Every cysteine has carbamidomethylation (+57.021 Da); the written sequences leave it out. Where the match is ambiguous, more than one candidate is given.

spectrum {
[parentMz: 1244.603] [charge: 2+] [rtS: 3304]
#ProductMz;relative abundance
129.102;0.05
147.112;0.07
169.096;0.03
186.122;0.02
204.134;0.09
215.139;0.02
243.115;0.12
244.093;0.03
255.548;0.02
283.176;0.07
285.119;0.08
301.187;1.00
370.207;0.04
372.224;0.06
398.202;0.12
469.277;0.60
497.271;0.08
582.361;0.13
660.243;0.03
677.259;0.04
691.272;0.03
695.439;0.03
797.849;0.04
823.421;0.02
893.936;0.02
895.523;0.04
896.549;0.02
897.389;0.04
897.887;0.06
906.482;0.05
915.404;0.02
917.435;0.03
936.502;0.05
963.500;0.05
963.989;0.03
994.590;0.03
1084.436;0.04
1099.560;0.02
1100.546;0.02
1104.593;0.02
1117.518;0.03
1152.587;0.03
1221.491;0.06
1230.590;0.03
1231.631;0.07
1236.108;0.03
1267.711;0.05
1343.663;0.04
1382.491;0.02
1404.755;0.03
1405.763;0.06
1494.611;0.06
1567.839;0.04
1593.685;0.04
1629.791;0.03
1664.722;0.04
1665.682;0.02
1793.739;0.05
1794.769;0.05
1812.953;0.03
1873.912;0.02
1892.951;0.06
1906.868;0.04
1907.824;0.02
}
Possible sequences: {"ADGFGDNPFYHCLVAEILPAPGK": "99%"}
Modified residues: only the fixed ones | Calculated monoisotopic mass: 2487.1893 Da | Matched intensity: 69% | Observed mass: 2487.191 Da | Stretches of unproven order: A1-G3, F4-D6, P8-F9
Assignments: 301.19 (y3), 469.28 (y5), 582.36 (y6), 204.13 (y2), 283.18 (y3-H2O), 147.11 (y1), 372.22 (y4), 1221.49 (b11), 897.89 (b16(2+)+i), 1494.61 (b13), 1793.74 (b16), 129.10 (y1-H2O), 1267.71 (y12), 906.48 (y16(2+)), 963.50 (y17(2+)), 895.52 (y9), 1664.72 (b15), 1567.84 (y14), 677.26 (b7), 1593.69 (b14), 897.39 (b16(2+)), 1906.87 (b17), 1084.44 (b10), 1404.76 (y13), 1236.11 (prec-NH3(2+)), 994.59 (y10), 244.09 (b3), 691.27 (b12(2+)), 695.44 (y7), 169.10 (int. PA), 186.12 (y2-H2O)

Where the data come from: The sample: run type: standard. Fragmentation by HCD. Sample: chemically synthesised peptides.